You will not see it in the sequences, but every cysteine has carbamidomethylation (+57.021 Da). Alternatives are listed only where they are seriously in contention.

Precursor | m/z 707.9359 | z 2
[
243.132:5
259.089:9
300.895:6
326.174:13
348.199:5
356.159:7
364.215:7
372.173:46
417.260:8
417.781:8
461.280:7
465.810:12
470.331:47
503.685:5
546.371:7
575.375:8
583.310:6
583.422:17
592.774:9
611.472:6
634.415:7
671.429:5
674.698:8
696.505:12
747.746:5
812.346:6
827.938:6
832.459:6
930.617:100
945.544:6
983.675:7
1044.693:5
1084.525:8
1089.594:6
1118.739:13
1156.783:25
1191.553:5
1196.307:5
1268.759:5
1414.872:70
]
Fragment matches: 470.331 [y4+], 583.422 [y5+], 696.505 [y6+], 930.617 [y8+], 465.810 [y8++], 1156.783 [y10+], 259.089 [b2+], 372.173 [b3+], 832.459 [b7+], 945.544 [b8+], 1268.759 [b11+], 634.415 [y11-H2O++], 1414.872 [prec+], 243.132 [int. EL], 671.429 [int. PHLLPL]
Peptide matches: {"EELLPHLLPLLK": 0.99}
Mods: none; Chemical formula: C68H115N15O17; Calculated mass: 1413.8595 Da; Mass error: -1.6 ppm; Backbone bonds with an ion: 7 of 11

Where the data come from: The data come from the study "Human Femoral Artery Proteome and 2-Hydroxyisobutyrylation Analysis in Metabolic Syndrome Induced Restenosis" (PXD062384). This sample is of Homo sapiens origin. The peptides result from digestion with trypsin. Data acquired on timsTOF Pro. The software merged each recognised isotope cluster into one peak at charge 1.